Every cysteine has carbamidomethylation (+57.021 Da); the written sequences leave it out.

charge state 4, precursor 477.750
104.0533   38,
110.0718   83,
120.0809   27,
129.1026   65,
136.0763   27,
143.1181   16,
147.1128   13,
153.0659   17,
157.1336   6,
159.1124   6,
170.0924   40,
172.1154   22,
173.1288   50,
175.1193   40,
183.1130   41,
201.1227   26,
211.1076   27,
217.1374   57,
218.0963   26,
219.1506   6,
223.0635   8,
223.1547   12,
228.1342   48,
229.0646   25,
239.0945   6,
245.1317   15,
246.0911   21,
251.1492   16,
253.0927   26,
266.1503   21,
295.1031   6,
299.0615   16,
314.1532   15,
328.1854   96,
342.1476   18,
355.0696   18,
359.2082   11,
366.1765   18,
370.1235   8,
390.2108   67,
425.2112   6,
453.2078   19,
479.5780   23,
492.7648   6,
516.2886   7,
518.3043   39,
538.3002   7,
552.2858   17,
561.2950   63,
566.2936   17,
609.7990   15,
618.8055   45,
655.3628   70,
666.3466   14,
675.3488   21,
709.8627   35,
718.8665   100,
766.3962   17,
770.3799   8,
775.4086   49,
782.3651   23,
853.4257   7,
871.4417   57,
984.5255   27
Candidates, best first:
* LNMLSIDHLTDHKSQR [99%]
PTMs: none
Monoisotopic mass: 1906.9683 Da
Backbone bonds with an ion: 12 of 15
From protein: Indoleamine 2,3-dioxygenase 1 (IDO1, P14902)
Position in protein: 62-77
Order not shown by the fragments: L1-N2, T10-D11, S14-Q15
Peak identities: 104.0533 Imm-M; 110.0718 Imm-H; 173.1288 int LS-28; 175.1193 y1; 183.1130 int LS-18; 201.1227 int LS; 211.1076 b2-17; 217.1374 int ML-28; 218.0963 int NM-28; 223.1547 int HL-28; 228.1342 b2; 245.1317 int ML; 246.0911 int NM; 251.1492 int HL; 253.0927 int DH; 328.1854 y5^2; 342.1476 b3-17; 366.1765 int IDH; 390.2108 y3; 453.2078 int SIDH; 479.5780 y12^3; 492.7648 y8^2; 518.3043 y4; 552.2858 y9-18^2; 561.2950 y9^2; 609.7990 y10-18^2; 618.8055 y10^2; 655.3628 y5; 666.3466 y11-18^2; 675.3488 y11^2; 709.8627 y12-18^2; 718.8665 y12^2; 766.3962 y13-18^2; 775.4086 y13^2; 853.4257 y7-18; 871.4417 y7; 984.5255 y8

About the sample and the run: Origin (species): Homo sapiens. Cytoplasmic protein fraction of PBMCs, tryptic digest, shotgun LC-MS/MS on a Q Exactive. The sample: material: peripheral blood mononuclear cells; treatment: inflammatory stimulation plus dexamethasone; extract: cytoplasmic proteins. Proteins were cut into peptides with trypsin. Fragmentation by HCD.